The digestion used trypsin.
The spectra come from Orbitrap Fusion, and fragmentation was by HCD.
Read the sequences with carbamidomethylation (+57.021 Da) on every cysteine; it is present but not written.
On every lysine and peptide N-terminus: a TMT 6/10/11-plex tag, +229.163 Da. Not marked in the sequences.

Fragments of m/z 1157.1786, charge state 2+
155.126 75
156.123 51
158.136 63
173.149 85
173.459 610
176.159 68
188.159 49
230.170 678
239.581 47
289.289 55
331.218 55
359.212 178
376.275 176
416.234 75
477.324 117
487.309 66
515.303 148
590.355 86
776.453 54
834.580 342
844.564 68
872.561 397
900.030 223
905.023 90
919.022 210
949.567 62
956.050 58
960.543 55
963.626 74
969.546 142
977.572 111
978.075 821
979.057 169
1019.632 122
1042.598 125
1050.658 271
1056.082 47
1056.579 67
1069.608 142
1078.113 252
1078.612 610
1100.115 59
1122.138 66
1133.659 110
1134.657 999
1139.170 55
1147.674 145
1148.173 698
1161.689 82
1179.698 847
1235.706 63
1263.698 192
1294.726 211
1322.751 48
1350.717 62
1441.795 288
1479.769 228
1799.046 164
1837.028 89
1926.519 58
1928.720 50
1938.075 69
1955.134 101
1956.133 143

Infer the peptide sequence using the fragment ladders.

The 2+ precursor at m/z 1157.1786 corresponds to a neutral mass of 2312.343 Da.

Start at 19.018 (water plus a proton) and follow the y series from the C-terminus:
y1 376.275: +357.257 = K(+229.16)
y2 477.324: +101.049 = T
y3 834.580: +357.256 = K(+229.16)
y4 963.626: +129.046 = E
y5 1050.658: +87.032 = S
y6 1179.698: +129.040 = E
y7 1294.726: +115.028 = D
y8 1441.795: +147.069 = F
y9 1799.046: +357.251 = K(+229.16)
y? 1955.134: +156.088 = possibly R, or G + V (order not shown)
Gap from the last y ion to MH+: 358.22 = E with the terminal +229.16

b ladder from the N-terminus, baseline proton = 1.007:
b1 359.212: +358.205 = E with the terminal +229.16
b2 416.234: +57.022 = G
b3 515.303: +99.069 = V
b4 872.561: +357.258 = K(+229.16)
b5 1019.632: +147.071 = F
b6 1134.657: +115.025 = D
b7 1263.698: +129.041 = E
b8 1350.717: +87.019 = S
b9 1479.769: +129.052 = E
b10 1837.028: +357.259 = K(+229.16)
b11 1938.075: +101.047 = T
Final b -> MH+ less water: 357.26 = K(+229.16)

The match is EGVKFDESEKTK (calculated mass 2312.340 Da).

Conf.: almost certain
Interpreted peaks:
230.170 cleaved tag
331.218 a1
359.212 b1
376.275 y1
416.234 b2
477.324 y2
487.309 a3
515.303 b3
590.355 y6 2+
834.580 y3
844.564 a4
872.561 b4
900.030 y9 2+
919.022 b10 2+
949.567 y10 2+
960.543 b11-H2O 2+
963.626 y4
969.546 b11 2+
978.075 y11 2+
1019.632 b5
1050.658 y5
1134.657 b6
1148.173 precursor-H2O 2+
1161.689 y6-H2O
1179.698 y6
1235.706 a7
1263.698 b7
1294.726 y7
1350.717 b8
1441.795 y8
1479.769 b9
1799.046 y9
1837.028 b10
1938.075 b11
1955.134 y11
1956.133 y11 isotope